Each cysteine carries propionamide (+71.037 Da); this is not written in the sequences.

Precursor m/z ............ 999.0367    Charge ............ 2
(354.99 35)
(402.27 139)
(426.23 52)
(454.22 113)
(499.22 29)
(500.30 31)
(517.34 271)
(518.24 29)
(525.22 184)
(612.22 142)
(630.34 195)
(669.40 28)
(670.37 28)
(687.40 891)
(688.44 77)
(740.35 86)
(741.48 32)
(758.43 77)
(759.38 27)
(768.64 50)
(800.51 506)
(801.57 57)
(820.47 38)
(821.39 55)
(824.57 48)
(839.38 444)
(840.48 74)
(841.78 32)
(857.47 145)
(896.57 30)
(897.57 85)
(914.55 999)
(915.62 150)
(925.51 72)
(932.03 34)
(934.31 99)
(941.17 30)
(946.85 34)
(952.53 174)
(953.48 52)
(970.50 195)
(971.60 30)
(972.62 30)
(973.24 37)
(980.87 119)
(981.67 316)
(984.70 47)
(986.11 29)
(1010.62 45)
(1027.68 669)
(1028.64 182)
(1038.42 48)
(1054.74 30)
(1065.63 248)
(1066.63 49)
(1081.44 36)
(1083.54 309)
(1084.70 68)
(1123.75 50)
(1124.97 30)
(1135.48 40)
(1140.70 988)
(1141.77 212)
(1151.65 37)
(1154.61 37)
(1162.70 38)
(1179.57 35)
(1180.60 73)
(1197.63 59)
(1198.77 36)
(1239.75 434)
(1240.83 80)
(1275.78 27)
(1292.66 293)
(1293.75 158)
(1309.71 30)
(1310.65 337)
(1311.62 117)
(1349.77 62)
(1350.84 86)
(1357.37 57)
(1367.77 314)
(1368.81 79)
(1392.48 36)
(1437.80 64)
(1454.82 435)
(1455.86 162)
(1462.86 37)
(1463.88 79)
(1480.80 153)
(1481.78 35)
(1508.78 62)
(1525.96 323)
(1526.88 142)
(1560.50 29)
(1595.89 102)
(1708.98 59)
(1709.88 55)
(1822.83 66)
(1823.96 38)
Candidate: EGEGVASQVLLNLGLDLNR
Confidence: 99%
Modified residues: none | Matched intensity: 86% | Cleavages seen: 13 of 18 | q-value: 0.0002 | Order taken from the database: E1-V5, G14-L15
Assigned peaks: 402.27 [y3] | 454.22 [b5-H2O] | 499.22 [y4-H2O] | 500.30 [y4-NH3] | 517.34 [y4] | 518.24 [y4 isotope] | 525.22 [b6-H2O] | 612.22 [b7-H2O] | 630.34 [y5 or b7] | 669.40 [y6-H2O] | 670.37 [y6-NH3] | 687.40 [y6] | 688.44 [y6 isotope] | 740.35 [b8-H2O] | 741.48 [b8-H2O isotope] | 758.43 [b8] | 759.38 [b8 isotope] | 800.51 [y7] | 801.57 [y7 isotope] | 839.38 [b9-H2O] | 857.47 [b9] | 896.57 [y8-H2O] | 914.55 [y8] | 915.62 [y8 isotope] | 952.53 [b10-H2O] | 970.50 [b10] | 971.60 [b10 isotope] | 1010.62 [y9-NH3] | 1027.68 [y9] | 1028.64 [y9 isotope] | 1065.63 [b11-H2O] | 1083.54 [b11] | 1084.70 [b11 isotope] | 1123.75 [y10-NH3] | 1140.70 [y10] | 1141.77 [y10 isotope] | 1179.57 [b12-H2O] | 1180.60 [b12-NH3] | 1197.63 [b12] | 1198.77 [b12 isotope] | 1239.75 [y11] | 1240.83 [y11 isotope] | 1292.66 [b13-H2O] | 1293.75 [b13-H2O isotope] | 1310.65 [b13] | 1311.62 [b13 isotope] | 1350.84 [y12-NH3] | 1367.77 [y12] | 1368.81 [y12 isotope] | 1437.80 [y13-NH3] | 1454.82 [y13] | 1455.86 [y13 isotope] | 1462.86 [b15-H2O] | 1463.88 [b15-NH3] | 1480.80 [b15] | 1481.78 [b15 isotope] | 1508.78 [y14-NH3] | 1525.96 [y14] | 1526.88 [y14 isotope] | 1595.89 [b16] | 1708.98 [b17] | 1709.88 [b17 isotope] | 1822.83 [b18] | 1823.96 [b18 isotope]

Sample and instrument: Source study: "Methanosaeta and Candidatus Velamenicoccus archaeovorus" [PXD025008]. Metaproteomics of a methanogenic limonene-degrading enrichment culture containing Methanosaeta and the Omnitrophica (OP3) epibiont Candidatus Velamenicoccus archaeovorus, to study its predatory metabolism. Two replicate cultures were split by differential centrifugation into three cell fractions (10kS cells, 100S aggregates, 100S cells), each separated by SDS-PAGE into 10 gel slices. Enzymatic digestion was performed using trypsin. The spectra come from LTQ Orbitrap Velos, and fragmentation was by CID. Low-resolution MS/MS; allow 0.5 m/z on fragment masses.